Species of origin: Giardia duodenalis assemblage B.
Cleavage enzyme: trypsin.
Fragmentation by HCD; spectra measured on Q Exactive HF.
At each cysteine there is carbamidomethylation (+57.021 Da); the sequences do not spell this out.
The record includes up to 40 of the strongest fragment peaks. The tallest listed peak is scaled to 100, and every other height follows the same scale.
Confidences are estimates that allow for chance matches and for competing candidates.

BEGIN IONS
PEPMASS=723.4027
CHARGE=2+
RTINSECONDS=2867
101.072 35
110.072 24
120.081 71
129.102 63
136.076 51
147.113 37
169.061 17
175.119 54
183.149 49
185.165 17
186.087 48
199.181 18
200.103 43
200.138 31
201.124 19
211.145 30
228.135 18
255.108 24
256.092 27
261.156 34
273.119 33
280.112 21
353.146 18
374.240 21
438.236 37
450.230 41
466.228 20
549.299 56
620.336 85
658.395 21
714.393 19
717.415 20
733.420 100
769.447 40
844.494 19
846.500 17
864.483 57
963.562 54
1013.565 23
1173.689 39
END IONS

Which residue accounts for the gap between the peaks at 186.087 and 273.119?
The distance between the peaks is 87.032, which fits the residue mass of serine (S), 87.032.

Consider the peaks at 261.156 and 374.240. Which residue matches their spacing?
Taking the difference yields 113.084, in agreement with leucine or isoleucine (L/I), residue mass 113.084.

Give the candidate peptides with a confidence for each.
QGSPIVFETLLNK
Confidence: firm
Not ruled out: -

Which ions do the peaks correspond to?
147.113 = y1 +K | 261.156 = y2 +N | 374.240 = y3 +L | 717.415 = y6 +ETL | 864.483 = y7 +F | 1173.689 = y10 +PIV | 186.087 = b2 +QG | 273.119 = b3 +S | 129.102 = y1-18 | 169.061 = b2-17 | 255.108 = b3-18 | 256.092 = b3-17 | 353.146 = b4-17 | 466.228 = b5-17 | 101.072 = a1 | 714.393 = p-18^2+ | 120.081 = immonium F

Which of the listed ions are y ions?
y1, y2, y3, y6, y7 and y10.

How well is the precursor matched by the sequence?
m/z (calc) = 723.4036; error = -1.2 ppm.